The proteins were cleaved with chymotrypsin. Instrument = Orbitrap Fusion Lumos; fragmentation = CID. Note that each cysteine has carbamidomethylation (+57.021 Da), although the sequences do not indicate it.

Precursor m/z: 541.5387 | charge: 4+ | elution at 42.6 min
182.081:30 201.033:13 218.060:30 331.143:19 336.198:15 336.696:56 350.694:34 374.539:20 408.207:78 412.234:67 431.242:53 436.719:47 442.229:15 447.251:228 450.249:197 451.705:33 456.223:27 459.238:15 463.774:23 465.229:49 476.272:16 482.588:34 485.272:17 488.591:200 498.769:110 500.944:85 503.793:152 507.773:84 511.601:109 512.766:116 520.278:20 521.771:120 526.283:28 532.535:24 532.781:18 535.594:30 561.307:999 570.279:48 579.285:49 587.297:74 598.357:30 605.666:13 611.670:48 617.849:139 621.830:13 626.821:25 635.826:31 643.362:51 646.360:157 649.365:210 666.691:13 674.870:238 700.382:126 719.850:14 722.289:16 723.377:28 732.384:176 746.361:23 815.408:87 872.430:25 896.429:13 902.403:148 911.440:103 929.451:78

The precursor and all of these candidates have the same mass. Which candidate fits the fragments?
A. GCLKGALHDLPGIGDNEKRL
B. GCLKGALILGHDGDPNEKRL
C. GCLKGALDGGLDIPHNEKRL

(C)

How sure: 99%
Explained peaks:
  447.25 y7++
  503.79 y8++
  336.20 y8+++
  561.31 y9++
  374.54 y9+++
  617.85 y10++
  412.23 y10+++
  646.36 y11++
  431.24 y11+++
  674.87 y12++
  450.25 y12+++
  732.38 y13++
  488.59 y13+++
  526.28 y14+++
  611.67 y17+++
  649.37 y18+++
  218.06 b2
  331.14 b3
  459.24 b4
  587.30 b6
  700.38 b7
  350.69 b7++
  815.41 b8
  408.21 b8++
  872.43 b9
  436.72 b9++
  929.45 b10
  465.23 b10++
  521.77 b11++
  579.29 b12++
  635.83 b13++
  723.38 y13-H2O++
  911.44 b10-H2O
  456.22 b10-H2O++
  512.77 b11-H2O++
  626.82 b13-H2O++